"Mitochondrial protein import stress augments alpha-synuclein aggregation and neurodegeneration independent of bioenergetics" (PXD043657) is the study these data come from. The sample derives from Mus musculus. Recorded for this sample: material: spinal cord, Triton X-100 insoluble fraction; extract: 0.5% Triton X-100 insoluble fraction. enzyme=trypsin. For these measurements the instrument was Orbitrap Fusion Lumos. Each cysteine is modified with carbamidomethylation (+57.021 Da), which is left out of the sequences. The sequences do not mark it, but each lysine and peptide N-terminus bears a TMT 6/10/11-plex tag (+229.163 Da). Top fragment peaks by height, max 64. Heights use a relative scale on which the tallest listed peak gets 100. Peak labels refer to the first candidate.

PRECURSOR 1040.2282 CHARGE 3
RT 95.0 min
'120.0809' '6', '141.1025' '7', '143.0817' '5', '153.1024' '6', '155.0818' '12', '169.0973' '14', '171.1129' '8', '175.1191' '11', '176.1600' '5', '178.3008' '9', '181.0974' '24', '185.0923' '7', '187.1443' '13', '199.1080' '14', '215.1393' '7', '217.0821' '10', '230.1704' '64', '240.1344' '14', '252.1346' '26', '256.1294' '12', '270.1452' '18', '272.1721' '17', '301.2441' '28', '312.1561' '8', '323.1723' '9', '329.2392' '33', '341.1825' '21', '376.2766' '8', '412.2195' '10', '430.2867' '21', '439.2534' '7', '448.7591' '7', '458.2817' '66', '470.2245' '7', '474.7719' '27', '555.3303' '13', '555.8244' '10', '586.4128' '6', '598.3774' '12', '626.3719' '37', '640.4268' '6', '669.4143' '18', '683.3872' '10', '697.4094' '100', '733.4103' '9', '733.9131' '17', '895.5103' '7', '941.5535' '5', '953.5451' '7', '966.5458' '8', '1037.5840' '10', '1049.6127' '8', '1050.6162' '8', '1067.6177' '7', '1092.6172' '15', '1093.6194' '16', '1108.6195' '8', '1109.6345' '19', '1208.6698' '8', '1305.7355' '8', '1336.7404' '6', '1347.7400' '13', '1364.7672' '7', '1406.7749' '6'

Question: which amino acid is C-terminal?
Arginine, R.

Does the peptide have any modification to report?
Negative.

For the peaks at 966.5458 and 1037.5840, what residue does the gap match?
gap=71.0382; residue=alanine (A); residue mass=71.0371

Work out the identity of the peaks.
175.1191 -> y1 | 272.1721 -> y2 | 640.4268 -> y5 | 941.5535 -> y8 | 1109.6345 -> y10 | 1364.7672 -> y13 | 733.4103 -> y14^2+ | 329.2392 -> b1 | 458.2817 -> b2 | 555.3303 -> b3 | 626.3719 -> b4 | 697.4094 -> b5 | 895.5103 -> b7 | 966.5458 -> b8 | 1037.5840 -> b9 | 1108.6195 -> b10 | 1336.7404 -> b12 | 1092.6172 -> y10-NH3 | 1347.7400 -> y13-NH3 | 301.2441 -> a1 | 430.2867 -> a2 | 598.3774 -> a4 | 669.4143 -> a5 | 141.1025 -> int(PA-CO) | 143.0817 -> int(AA) | 155.0818 -> int(PG) | 169.0973 -> int(PA) | 171.1129 -> int(PT-CO) | 181.0974 -> int(PT-H2O) | 199.1080 -> int(PT) | 217.0821 -> int(DT) | 240.1344 -> int(PAA) | 252.1346 -> int(APT-H2O) | 256.1294 -> int(TPG) | 270.1452 -> int(APT) | 341.1825 -> int(AAPT) | 412.2195 -> int(PTAAA) | 470.2245 -> int(PAATE) | 230.1704 -> whole tag | 1093.6194 -> y10-NH3 13C

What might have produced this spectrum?
VEPAAPTAAALDTTDTPGTPAATELVRPR (99%)

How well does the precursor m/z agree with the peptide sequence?
The m/z should be 1040.2242 in theory, so the error is +3.8 ppm.

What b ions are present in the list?
b1, b2, b3, b4, b5, b7, b8, b9, b10 and b12.